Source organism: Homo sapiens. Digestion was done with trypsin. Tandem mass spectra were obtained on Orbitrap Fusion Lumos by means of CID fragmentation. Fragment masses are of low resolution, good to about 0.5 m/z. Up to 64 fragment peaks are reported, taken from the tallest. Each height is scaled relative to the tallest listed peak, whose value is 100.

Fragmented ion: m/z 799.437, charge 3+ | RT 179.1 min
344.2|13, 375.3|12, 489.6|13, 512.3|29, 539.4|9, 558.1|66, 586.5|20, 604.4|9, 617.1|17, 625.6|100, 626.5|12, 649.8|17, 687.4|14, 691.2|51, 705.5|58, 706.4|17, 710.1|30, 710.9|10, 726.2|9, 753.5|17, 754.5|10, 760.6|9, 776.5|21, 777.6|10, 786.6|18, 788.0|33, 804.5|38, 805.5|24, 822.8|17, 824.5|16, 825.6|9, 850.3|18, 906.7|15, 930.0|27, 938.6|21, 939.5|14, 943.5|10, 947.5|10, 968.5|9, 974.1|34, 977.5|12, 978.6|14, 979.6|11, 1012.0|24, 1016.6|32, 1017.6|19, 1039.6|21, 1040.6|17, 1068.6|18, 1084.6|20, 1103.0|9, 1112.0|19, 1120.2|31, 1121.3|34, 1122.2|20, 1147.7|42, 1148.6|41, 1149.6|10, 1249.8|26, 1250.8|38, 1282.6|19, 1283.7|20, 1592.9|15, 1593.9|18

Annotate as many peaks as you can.
375.3 y3+ +LSR
512.3 y4+ +H
753.5 y6+ +QL
824.5 y7+ +A
938.6 y8+ +N
1039.6 y9+ +T
1249.8 y11+ +PL
691.2 y12++ +M
1592.9 y14+ +PD
604.4 b3+ +(tmt)-IFN
705.5 b4+ +T
804.5 b5+ +V
1016.6 b7+ +PD
1147.7 b8+ +M
822.8 b13++
1012.0 b16++ +QLH
1112.0 b18++ +LS
788.0 y14-H2O++
586.5 b3-H2O+
687.4 b4-H2O+
786.6 b5-H2O+
625.6 y11++ or y5+
706.4 b4+ M+1
754.5 y6+ M+1
805.5 b5+ M+1
825.6 y7+ M+1
939.5 y8+ M+1
1017.6 b7+ M+1
1040.6 y9+ M+1
1593.9 y14+ M+1

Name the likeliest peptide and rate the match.
(tmt)-IFNTVPDMPLTNAQLHLSR
Match confidence: 0.99